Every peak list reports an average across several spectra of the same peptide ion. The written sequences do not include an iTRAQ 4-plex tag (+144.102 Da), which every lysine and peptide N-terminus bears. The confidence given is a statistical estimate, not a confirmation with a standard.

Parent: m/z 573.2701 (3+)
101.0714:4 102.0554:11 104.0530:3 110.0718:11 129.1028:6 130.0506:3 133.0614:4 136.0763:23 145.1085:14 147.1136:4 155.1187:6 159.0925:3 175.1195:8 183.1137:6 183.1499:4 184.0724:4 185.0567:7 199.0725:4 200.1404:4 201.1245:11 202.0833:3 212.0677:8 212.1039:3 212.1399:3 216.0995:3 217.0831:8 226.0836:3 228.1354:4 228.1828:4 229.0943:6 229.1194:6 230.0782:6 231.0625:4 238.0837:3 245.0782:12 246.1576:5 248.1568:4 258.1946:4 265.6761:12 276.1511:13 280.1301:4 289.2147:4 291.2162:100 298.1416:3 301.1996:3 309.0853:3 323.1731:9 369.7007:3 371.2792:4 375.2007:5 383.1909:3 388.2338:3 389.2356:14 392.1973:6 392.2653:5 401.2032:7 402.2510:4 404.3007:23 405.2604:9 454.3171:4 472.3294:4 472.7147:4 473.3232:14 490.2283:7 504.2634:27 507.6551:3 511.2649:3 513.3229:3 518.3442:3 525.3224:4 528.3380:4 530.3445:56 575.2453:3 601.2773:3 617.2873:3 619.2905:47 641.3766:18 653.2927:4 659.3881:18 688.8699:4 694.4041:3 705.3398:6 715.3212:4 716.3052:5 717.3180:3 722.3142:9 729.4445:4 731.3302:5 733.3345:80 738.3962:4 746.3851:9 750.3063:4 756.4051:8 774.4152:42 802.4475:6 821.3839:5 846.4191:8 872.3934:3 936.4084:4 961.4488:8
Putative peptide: MIDDNIDEGS(ph)IK - 99%
PTMs: phosphorylation on S10; Bonds covered: 9 of 11
What each peak is:
- 291.2162: y1
- 733.3345: b5
- 530.3445: y4-H3PO4
- 619.2905: b4
- 774.4152: y6-H3PO4
- 504.2634: b3
- 404.3007: y2
- 659.3881: y5-H3PO4
- 145.1085: cleaved tag
- 389.2356: b2
- 473.3232: y3-H3PO4
- 276.1511: b1
- 265.6761: y4-H3PO4²⁺
- 245.0782: int. DE
- 102.0554: imm E
- 201.1245: int. ID-CO
- 846.4191: b6
- 217.0831: int. DE-CO
- 961.4488: b7
- 229.1194: int. ID
- 230.0782: int. DN
- 705.3398: a5
- 716.3052: b5-NH3
- 231.0625: int. DD
- 200.1404: int. NI-CO
- 715.3212: b5-H2O
- 228.1354: int. NI
- 248.1568: a1
- 872.3934: y6
- 601.2773: b4-H2O
- 104.0530: imm M
- 717.3180: b5-NH3 isotope
- 202.0833: int. DN-CO

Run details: Organism: Plasmodium falciparum. Fragmentation used: HCD.